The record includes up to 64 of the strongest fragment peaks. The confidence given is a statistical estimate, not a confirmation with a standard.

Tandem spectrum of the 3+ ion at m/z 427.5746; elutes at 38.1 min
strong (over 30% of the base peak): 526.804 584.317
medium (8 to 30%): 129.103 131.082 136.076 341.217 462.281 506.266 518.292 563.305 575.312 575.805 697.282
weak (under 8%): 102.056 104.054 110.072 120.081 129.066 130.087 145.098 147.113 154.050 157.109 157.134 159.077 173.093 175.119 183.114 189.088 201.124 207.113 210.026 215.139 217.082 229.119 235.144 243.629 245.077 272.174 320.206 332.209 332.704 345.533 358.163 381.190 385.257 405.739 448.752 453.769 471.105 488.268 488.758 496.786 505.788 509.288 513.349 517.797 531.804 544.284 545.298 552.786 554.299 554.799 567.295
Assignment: IDELEPRRPR
Reliability: 0.99
Modifications: none
Theoretical neutral mass: 1279.6997 Da
Mass error: +1.8 ppm
Matched intensity: 63%
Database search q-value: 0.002
From protein: Neutral alpha-glucosidase AB (Ganab, Q8BHN3)
Taxon: Mus musculus
Neutral mass: 1279.702 Da
Assigned peaks:
175.12: y1
272.17: y2
341.22: y5^2+
405.74: y6^2+
462.28: y7^2+
526.80: y8^2+
584.32: y9^2+
229.12: b2
358.16: b3
157.11: y1-H2O
332.70: y5-NH3^2+
453.77: y7-NH3^2+
517.80: y8-H2O^2+
518.29: y8-NH3^2+
575.31: y9-H2O^2+
575.81: y9-NH3^2+
201.12: a2
217.08: internal DE-CO
245.08: internal DE
102.06: Imm-E

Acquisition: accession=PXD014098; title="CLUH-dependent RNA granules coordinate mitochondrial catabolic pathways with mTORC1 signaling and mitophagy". The biological material was derived from Mus musculus. The sample: material: primary hepatocytes; genotype: liver-specific Cluh knockout. The enzyme used for digestion was trypsin. MS instrument: Q Exactive | fragmentation: HCD.